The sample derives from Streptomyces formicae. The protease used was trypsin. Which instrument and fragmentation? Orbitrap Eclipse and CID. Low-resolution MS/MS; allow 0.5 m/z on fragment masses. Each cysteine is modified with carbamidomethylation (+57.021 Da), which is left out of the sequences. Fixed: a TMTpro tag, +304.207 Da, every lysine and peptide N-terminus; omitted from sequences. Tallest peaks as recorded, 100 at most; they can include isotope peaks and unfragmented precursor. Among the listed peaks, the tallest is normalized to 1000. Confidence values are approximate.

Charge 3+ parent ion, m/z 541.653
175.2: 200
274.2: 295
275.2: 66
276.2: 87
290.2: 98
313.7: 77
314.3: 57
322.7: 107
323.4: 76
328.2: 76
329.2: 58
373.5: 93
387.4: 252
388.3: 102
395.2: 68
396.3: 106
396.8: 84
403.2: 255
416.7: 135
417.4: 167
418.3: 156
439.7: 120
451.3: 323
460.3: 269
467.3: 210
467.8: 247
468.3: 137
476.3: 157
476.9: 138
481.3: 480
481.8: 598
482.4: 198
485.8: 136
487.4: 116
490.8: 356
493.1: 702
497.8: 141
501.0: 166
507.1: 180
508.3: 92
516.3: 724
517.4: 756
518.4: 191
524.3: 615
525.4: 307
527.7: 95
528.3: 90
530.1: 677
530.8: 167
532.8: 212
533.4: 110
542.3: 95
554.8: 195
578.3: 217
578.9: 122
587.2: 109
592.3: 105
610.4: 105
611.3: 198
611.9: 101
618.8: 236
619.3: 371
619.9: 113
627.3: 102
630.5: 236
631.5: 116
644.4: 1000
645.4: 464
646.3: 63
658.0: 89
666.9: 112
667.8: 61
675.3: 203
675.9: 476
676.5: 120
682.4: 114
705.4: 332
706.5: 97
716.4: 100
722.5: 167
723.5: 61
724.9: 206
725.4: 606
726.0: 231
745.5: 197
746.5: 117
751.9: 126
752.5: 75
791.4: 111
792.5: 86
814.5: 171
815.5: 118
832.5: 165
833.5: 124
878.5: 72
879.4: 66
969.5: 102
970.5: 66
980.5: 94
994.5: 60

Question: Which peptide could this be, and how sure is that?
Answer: IVLDSFQEIVR (firm)

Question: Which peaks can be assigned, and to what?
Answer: y1 175.2, y2 274.2, y5-H2O^2 313.7, y5^2 322.7, y3 or y6-H2O^2 387.4, y6^2 396.3, y7^2 439.7, b6-H2O^2 481.3, y4 516.3, b2 517.4, b2 M+1 518.4, b8^2 619.3, b3 630.5, b3 M+1 631.5, y5 644.4, y5 M+1 645.4, b4 745.5, b4 M+1 746.5, y6 791.4, b5-H2O 814.5, b5 832.5, y7 878.5

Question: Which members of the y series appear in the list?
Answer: y1, y2, y4, y5, y6 and y7.

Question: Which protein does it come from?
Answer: Diaminopimelate decarboxylase (lysA, A0A291QFJ8), residues 158 to 168.